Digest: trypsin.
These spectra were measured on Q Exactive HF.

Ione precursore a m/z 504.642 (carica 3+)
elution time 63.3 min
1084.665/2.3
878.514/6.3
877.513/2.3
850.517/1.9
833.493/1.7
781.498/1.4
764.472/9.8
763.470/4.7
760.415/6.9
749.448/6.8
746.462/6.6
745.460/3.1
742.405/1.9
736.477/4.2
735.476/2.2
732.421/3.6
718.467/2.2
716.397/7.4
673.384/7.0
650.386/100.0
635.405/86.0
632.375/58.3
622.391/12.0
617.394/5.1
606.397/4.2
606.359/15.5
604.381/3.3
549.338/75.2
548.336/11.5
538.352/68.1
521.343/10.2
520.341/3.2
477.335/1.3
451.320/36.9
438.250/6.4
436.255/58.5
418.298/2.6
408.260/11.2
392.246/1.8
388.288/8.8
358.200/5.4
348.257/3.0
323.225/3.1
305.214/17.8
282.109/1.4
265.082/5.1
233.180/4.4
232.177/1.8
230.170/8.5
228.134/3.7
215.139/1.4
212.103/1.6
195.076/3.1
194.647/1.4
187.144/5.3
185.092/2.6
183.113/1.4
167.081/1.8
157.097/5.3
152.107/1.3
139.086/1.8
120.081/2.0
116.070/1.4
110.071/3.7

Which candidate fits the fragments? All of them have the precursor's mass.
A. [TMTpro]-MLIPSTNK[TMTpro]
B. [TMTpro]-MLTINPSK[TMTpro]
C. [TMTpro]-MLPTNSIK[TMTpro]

The answer is B, [TMTpro]-MLTINPSK[TMTpro]. Looking at matched b and y ions, we get 3 for A, 9 for B and 3 for C.

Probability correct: 99%
Assigned peaks:
157.10 PS-CO internal
167.08 PS-H2O internal
185.09 PS internal
187.14 LT-CO internal
212.10 NP internal
215.14 LT internal
228.13 IN internal
305.21 cleaved tag
408.26 a1
436.26 b1
451.32 y1
520.34 y2-H2O
521.34 a2
538.35 y2
549.34 b2
617.39 y3-H2O
622.39 a3
632.38 b3-H2O
635.41 y3
650.39 b3
732.42 y4-NH3
735.48 a4
745.46 b4-H2O
749.45 y4
763.47 b4
877.51 b5